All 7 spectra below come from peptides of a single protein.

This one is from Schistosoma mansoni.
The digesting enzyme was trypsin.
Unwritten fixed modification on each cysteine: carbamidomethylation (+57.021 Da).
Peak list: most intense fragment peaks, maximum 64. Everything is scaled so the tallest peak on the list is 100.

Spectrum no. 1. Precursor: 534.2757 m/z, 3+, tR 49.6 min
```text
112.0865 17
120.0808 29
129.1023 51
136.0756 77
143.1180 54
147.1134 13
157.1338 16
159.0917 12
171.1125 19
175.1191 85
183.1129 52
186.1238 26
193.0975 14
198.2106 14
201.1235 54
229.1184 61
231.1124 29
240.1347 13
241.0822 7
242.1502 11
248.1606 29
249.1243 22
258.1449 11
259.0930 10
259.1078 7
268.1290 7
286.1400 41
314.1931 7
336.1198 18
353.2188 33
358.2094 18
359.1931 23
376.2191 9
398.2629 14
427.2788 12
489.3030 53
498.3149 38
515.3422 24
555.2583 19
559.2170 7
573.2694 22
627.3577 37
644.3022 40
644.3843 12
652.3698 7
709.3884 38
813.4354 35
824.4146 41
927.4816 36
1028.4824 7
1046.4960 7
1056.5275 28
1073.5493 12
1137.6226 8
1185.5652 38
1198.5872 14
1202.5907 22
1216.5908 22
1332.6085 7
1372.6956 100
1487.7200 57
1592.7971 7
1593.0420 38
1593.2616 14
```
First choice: LDGIEENWEALRR [0.99]
Fragment annotation:
112.09 immonium R-17
143.12 GI-28 internal
159.09 immonium W
171.11 GI internal
175.12 y1
201.12 a2
229.12 b2
241.08 EE-18 internal
258.14 a3
259.09 EE internal
268.13 b3-18
286.14 b3
314.19 y2-17
427.28 y3-17
498.31 y4-17
515.34 y4
559.22 EENW internal
627.36 y5-17
644.38 y5
813.44 y6-17
927.48 y7-17
1056.53 y8-17
1073.55 y8
1185.57 y9-17
1202.59 y9
1372.70 y11
1487.72 y12
Likely interfering peptide: EFGKEALDGYLQTK [z=3] - y1 147.11, y2 248.16, y3 376.22, y4 489.30, y5 652.37, y6 709.39, y7 824.41

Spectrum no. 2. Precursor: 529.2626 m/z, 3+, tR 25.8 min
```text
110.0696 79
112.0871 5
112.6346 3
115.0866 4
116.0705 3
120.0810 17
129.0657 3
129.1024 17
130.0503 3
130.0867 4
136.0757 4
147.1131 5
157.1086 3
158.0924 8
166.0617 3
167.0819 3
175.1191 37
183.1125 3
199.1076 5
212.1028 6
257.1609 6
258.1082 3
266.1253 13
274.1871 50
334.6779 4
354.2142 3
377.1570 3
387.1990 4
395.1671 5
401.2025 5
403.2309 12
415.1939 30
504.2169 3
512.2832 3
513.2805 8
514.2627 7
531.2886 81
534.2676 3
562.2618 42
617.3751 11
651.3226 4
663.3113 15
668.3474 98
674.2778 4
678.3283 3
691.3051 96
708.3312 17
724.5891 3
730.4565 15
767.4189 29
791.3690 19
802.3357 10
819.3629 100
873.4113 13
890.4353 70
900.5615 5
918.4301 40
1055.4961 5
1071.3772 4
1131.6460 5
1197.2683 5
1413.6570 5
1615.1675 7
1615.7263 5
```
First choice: REEFEQVHQEVR [0.99]
Fragment annotation:
110.07 immonium H
112.09 immonium R-17
120.08 immonium F
157.11 y1-18
158.09 y1-17
175.12 y1
257.16 y2-17
258.11 EQ internal
266.13 HQ internal
274.19 y2
334.68 y5^2+
377.16 HQE-18 internal
387.20 a3
395.17 HQE internal
403.23 y3
415.19 b3
513.28 y4-18
514.26 y4-17
531.29 y4
534.27 a4
562.26 b4
651.32 y5-17
663.31 a5
668.35 y5
674.28 b5-17
691.31 b5
767.42 y6
791.37 a6
802.34 b6-17
819.36 b6
890.44 a7
918.43 b7
1055.50 b8

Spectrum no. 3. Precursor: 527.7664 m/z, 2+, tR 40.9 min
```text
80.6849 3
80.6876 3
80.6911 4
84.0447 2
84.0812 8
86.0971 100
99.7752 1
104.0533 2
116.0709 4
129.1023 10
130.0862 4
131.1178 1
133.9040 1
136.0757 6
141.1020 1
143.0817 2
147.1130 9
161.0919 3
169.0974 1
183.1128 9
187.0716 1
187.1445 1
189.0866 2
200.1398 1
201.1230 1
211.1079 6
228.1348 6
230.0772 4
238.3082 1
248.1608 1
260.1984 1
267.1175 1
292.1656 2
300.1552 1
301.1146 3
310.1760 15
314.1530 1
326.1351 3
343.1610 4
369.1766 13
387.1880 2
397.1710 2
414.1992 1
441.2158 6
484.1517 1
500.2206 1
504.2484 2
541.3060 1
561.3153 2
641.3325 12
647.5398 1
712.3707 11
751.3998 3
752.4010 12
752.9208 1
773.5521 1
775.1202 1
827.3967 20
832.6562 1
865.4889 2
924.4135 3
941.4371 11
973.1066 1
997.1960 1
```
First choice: LNDALSMYK [0.99]
Fragment annotation:
84.08 immonium K-17
86.10 immonium L/I
104.05 immonium M
129.10 y1-18
130.09 y1-17
136.08 immonium Y
147.11 y1
183.11 LS-18 internal
187.07 DA internal
200.14 a2
201.12 LS internal
211.11 b2-17
228.13 b2
230.08 ND internal
292.17 y2-18
300.16 DAL internal
301.11 NDA internal
310.18 y2
326.14 b3-17
343.16 b3
387.19 DALS internal
397.17 b4-17
414.20 b4
441.22 y3
641.33 y5
712.37 y6
827.40 y7
924.41 y8-17
941.44 y8

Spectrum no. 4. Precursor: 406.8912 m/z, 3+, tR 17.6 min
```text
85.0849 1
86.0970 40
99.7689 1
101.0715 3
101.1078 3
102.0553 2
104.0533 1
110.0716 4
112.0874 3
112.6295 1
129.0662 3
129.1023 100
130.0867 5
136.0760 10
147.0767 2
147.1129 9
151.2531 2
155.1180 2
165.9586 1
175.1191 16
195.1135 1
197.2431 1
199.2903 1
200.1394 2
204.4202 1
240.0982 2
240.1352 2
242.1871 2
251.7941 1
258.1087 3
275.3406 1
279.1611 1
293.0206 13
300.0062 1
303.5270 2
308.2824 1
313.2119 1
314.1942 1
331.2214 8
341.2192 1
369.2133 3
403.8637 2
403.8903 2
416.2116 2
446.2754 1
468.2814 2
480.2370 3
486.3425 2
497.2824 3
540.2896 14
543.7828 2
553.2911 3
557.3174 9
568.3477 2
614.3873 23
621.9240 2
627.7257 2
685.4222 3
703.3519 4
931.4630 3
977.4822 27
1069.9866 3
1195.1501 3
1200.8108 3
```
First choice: LKEQYPERR [0.98]
Fragment annotation:
86.10 immonium L/I
101.07 immonium Q
101.11 immonium K
102.06 immonium E
112.09 immonium R-17
136.08 immonium Y
175.12 y1
242.19 b2
279.16 y4^2+
313.21 y2-18
314.19 y2-17
331.22 y2
416.21 y6-17^2+
480.24 y7-18^2+
540.29 y4-17
553.29 y8^2+
557.32 y4
703.35 y5-17
977.48 y7

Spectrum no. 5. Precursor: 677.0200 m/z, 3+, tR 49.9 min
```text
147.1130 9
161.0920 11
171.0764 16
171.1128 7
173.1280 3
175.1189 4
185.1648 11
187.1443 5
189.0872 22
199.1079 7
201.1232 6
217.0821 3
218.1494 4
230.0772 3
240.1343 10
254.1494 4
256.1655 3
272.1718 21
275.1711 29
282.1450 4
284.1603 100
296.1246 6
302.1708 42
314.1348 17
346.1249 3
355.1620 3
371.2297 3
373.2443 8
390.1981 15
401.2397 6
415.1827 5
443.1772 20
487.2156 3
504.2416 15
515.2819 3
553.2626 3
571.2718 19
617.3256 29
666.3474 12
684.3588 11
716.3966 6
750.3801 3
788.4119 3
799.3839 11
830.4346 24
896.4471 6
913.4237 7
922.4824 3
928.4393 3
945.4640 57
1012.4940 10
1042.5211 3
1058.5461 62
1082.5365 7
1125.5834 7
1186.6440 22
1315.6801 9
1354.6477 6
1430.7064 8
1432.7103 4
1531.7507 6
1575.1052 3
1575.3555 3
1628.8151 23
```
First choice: TSLVPTDEKIDNVLNDGAK [0.99]
Fragment annotation:
147.11 y1
161.09 a2
171.08 b2-18
171.11 PT-28 internal
189.09 b2
199.11 PT internal
201.12 y2-17
217.08 TD internal
218.15 y2
230.08 DN internal
275.17 y3
284.16 b3-18
296.12 PTD-18 internal
302.17 b3
314.13 PTD internal
346.12 TDE internal
371.23 EKI internal
373.24 a4
390.20 y4
401.24 b4
443.18 PTDE internal
487.22 y5-17
504.24 y5
571.27 PTDEK internal
617.33 y6
684.36 PTDEKI internal
716.40 y7
830.43 y8
928.44 y9-17
945.46 y9
1058.55 y10
1186.64 y11
1315.68 y12
1430.71 y13
1531.75 y14
1628.82 y15

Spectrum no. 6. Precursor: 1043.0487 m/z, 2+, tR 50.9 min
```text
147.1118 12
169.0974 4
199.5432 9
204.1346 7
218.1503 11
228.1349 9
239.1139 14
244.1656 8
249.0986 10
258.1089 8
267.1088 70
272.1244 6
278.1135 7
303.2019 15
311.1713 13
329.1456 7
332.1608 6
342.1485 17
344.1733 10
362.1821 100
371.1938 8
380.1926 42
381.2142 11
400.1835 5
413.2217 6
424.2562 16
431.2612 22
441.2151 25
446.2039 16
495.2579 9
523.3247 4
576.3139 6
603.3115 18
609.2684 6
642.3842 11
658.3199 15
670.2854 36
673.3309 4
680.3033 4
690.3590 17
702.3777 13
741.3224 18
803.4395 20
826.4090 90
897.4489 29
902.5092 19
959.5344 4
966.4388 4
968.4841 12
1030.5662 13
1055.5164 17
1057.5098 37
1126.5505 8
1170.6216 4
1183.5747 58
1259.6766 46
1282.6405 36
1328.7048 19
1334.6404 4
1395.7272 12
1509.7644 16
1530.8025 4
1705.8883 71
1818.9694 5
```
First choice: HELPVNLVGASAAPAYNYAK [0.90]
Fragment annotation:
147.11 y1
169.10 AP internal
218.15 y2
228.13 NL internal
239.11 a2
249.10 b2-18
267.11 b2
278.11 YN internal
311.17 PVN internal
332.16 PAY internal
362.18 b3-18
380.19 b3
381.21 y3
424.26 LPVN internal
446.20 PAYN internal
495.26 y4
523.32 PVNLV internal
576.31 b5
609.27 PAYNY internal
658.32 y5
673.33 b6-17
680.30 PAYNYA internal
690.36 b6
803.44 b7
826.41 y7
897.45 y8
902.51 b8
959.53 b9
968.48 y9
1030.57 b10
1055.52 y10
1126.55 y11
1170.62 b12-18
1183.57 y12
1259.68 b13
1282.64 y13
1395.73 y14
1509.76 y15
1705.89 y17
1818.97 y18

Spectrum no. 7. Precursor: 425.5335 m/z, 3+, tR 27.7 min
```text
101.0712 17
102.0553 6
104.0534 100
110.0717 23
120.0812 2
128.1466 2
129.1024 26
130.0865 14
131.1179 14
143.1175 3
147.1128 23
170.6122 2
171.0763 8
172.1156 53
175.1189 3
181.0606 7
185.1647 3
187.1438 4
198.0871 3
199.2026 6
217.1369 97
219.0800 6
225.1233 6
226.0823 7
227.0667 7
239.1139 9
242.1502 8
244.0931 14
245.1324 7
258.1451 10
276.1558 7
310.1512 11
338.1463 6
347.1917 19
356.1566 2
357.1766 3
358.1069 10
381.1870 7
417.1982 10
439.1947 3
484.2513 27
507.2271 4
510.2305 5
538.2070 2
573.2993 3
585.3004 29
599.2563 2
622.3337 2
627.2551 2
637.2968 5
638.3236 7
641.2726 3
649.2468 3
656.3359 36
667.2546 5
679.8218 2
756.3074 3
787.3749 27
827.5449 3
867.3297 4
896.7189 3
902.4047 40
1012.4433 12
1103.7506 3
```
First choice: MLQDMATHAEK [0.99]
Fragment annotation:
101.07 immonium Q
102.06 immonium E
104.05 immonium M
110.07 immonium H
129.10 y1-18
130.09 y1-17
147.11 y1
217.14 a2
239.11 TH internal
242.15 LQ internal
244.09 QD internal
245.13 b2
258.15 y2-18
276.16 y2
310.15 ATH internal
338.15 HAE internal
347.19 y3
357.18 LQD internal
381.19 ATHA internal
439.19 THAE internal
484.25 y4
507.23 y9-17^2+
585.30 y5
638.32 y6-18
656.34 y6
787.37 y7
902.40 y8
1012.44 y9-18

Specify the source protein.
Spectrin beta chain (A0A3Q0KNV9).